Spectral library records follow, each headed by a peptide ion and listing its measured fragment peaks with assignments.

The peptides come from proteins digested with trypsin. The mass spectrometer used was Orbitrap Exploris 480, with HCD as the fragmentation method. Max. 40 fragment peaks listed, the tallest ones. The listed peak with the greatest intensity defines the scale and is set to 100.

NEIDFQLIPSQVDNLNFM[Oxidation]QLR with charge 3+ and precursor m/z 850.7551
120.080 ... 33 imm. F, 129.101 ... 24, 170.402 ... 21
170.449 ... 27, 170.656 ... 21, 175.118 ... 47 y1
197.127 ... 22, 216.097 ... 48 a2, 244.091 ... 100 b2
246.154 ... 23, 276.134 ... 26 internal FQ, 288.200 ... 25 y2
294.537 ... 21, 295.138 ... 62 internal PSQ-H2O, 313.148 ... 47 internal PSQ
357.176 ... 40 b3, 389.216 ... 30 internal FQL, 391.157 ... 66 internal DFQ
412.216 ... 31 internal PSQV, 423.226 ... 33, 472.201 ... 27 b4
504.245 ... 45 internal IDFQ, 527.242 ... 24 internal PSQVD, 563.296 ... 21 y4
619.275 ... 21 b5, 710.362 ... 42 y5, 722.374 ... 25
730.306 ... 28 b6-NH3, 754.368 ... 22, 760.405 ... 70 y6-CH4SO
789.878 ... 29, 824.407 ... 70 y6, 832.416 ... 23 a7
860.413 ... 42 b7, 973.499 ... 29 b8, 1051.535 ... 31 y8
1102.565 ... 43 y9-CH4SO, 1166.562 ... 73 y9, 1234.610 ... 29
1513.780 ... 42 y13-CH4SO
Probability correct: 0.99

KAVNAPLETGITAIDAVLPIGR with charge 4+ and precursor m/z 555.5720
129.102 ... 4, 143.117 ... 5, 173.091 ... 7 internal TA
175.118 ... 12 y1, 183.148 ... 11 internal PL-CO, 211.143 ... 11 internal PL
221.641 ... 24 y4(2+), 229.117 ... 4 internal ID, 232.140 ... 6 y2
254.148 ... 4, 278.183 ... 3 y5(2+), 291.173 ... 4 b6(2+)
300.154 ... 5 internal AID, 340.185 ... 5 internal PLE, 345.223 ... 9 y3
355.196 ... 4, 401.201 ... 6 internal LETG, 424.269 ... 4
425.249 ... 8 y4-NH3, 442.276 ... 100 y4, 467.261 ... 6 b5-NH3
482.264 ... 8 b10-H2O(2+), 484.287 ... 25 b5, 495.329 ... 4
537.351 ... 6, 538.337 ... 11 y5-NH3, 580.324 ... 6
589.330 ... 13 b12-H2O(2+), 598.334 ... 6 b12(2+), 615.845 ... 4
624.849 ... 10 b13-H2O(2+), 654.429 ... 11 y6, 694.422 ... 15 b7
725.468 ... 11 y7, 823.464 ... 13 b8, 840.490 ... 19 y8
924.511 ... 4 b9, 953.571 ... 6 y9, 981.532 ... 15 b10
1094.615 ... 5 b11
Probability correct: 0.99

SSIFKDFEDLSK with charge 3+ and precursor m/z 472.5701
120.080 ... 44 imm. F, 129.065 ... 19, 129.102 ... 100 y1-H2O
130.086 ... 12 y1-NH3, 147.076 ... 39 a2, 147.112 ... 19 y1
173.128 ... 26 internal SI-CO, 175.070 ... 19 b2, 175.118 ... 4
183.112 ... 4 internal SI-H2O, 201.122 ... 11 internal SI, 216.134 ... 5 y2-H2O
233.165 ... 12, 234.144 ... 24 y2, 242.148 ... 4
263.103 ... 4 internal DF, 270.145 ... 6 b3-H2O, 276.169 ... 12 internal FK
347.227 ... 12 y3, 391.197 ... 5 internal FKD, 392.145 ... 4 internal DFE
428.261 ... 10, 462.256 ... 11 y4, 482.738 ... 4 y8-NH3(2+)
491.245 ... 19 y8(2+), 507.172 ... 10 internal DFED, 564.778 ... 15 y9(2+)
575.329 ... 11, 591.298 ... 9 y5, 635.266 ... 6
647.370 ... 4, 703.382 ... 5, 738.365 ... 15 y6
782.339 ... 5, 783.328 ... 4, 835.385 ... 5 y7-H2O
836.377 ... 4, 853.390 ... 47 y7, 981.485 ... 18 y8
1128.551 ... 9 y9
Probability correct: 0.99

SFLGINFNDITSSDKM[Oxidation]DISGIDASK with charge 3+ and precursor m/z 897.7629
120.080 ... 24 imm. F, 129.102 ... 11 y1-H2O, 170.777 ... 7
171.112 ... 10 internal LG, 207.112 ... 100 a2, 233.165 ... 6
234.144 ... 10 y2, 235.107 ... 74 b2, 262.120 ... 11 internal NF
285.156 ... 9 internal GIN, 303.170 ... 8, 305.180 ... 17 y3
348.191 ... 12 b3, 377.151 ... 8, 387.199 ... 7 b4-H2O
405.212 ... 27 b4, 420.206 ... 23 y4, 491.189 ... 12 internal NFND
590.311 ... 10 y6, 677.343 ... 23 y7, 777.383 ... 10
785.882 ... 7, 790.426 ... 9 y8, 842.412 ... 7 y16(2+)
899.920 ... 10 y17(2+), 956.938 ... 8 y18(2+), 1030.479 ... 15 y19(2+)
1055.506 ... 8, 1055.997 ... 15, 1056.483 ... 10
1078.987 ... 8 y20-NH3(2+), 1087.502 ... 14 y20(2+), 1087.988 ... 18
1140.540 ... 14, 1172.553 ... 14 y22(2+), 1197.597 ... 9
1405.690 ... 8, 1506.735 ... 9, 1570.710 ... 7 y15
1571.726 ... 9 y15 13C
Probability correct: 0.99

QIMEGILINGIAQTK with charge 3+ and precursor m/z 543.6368
110.071 ... 15, 120.080 ... 38, 129.101 ... 44 y1-H2O
130.086 ... 21 y1-NH3, 136.075 ... 29, 143.117 ... 24 internal GI-CO
147.112 ... 19 y1, 171.111 ... 21 internal GI, 172.071 ... 22 internal NG
173.128 ... 14, 175.118 ... 19, 187.144 ... 16
197.127 ... 24, 199.180 ... 34 internal IL-CO, 201.123 ... 24
214.154 ... 21 a2, 227.175 ... 21 internal IL, 228.133 ... 13 internal IN
242.148 ... 30 b2, 248.159 ... 37 y2, 261.089 ... 17 internal ME
285.154 ... 32 internal ING, 318.110 ... 35 internal MEG, 359.194 ... 18 y3-NH3
376.218 ... 14 y3, 431.195 ... 13 internal IMEG, 447.253 ... 74 y4
541.240 ... 26 b5-H2O, 559.251 ... 30 b5, 617.359 ... 72 y6
642.888 ... 37, 644.348 ... 15, 654.320 ... 15 b6-H2O
672.335 ... 47 b6, 714.369 ... 35 y7-NH3, 731.400 ... 100 y7
767.414 ... 14 b7-H2O, 785.427 ... 13, 827.465 ... 18
844.483 ... 22 y8
Probability correct: 0.99